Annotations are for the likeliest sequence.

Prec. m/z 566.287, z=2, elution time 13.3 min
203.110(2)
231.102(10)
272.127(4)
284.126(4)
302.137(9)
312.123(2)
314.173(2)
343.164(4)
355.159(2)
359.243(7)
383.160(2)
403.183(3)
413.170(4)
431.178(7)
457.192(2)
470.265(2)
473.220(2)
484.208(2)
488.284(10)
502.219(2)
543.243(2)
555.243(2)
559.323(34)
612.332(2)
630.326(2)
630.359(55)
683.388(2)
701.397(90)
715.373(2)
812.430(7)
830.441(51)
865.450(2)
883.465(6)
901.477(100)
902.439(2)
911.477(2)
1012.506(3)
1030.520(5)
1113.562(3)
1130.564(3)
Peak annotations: 359.243 (y3 +LAR), 488.284 (y4 +E), 559.323 (y5 +A), 630.359 (y6 +A), 701.397 (y7 +A), 830.441 (y8 +E), 901.477 (y9 +A), 1030.520 (y10 +E), 302.137 (b3 +TEA), 431.178 (b4 +E), 502.219 (b5 +A), 683.388 (y7-18), 812.430 (y8-18), 883.465 (y9-18), 1012.506 (y10-18), 284.126 (b3-18), 413.170 (b4-18), 484.208 (b5-18), 555.243 (b6-18), 403.183 (a4), 272.127 (int. AEA), 314.173 (int. AEL), 343.164 (int. AEAA)
Likeliest peptide: TEAEAAAELAR
Confidence: secure, 99%
Monoisotopic mass: 1130.5568 Da
Intensity explained: 91%
Order taken from the database: L9-R11

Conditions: Cleavage enzyme: trypsin. Spectra from timsTOF Pro.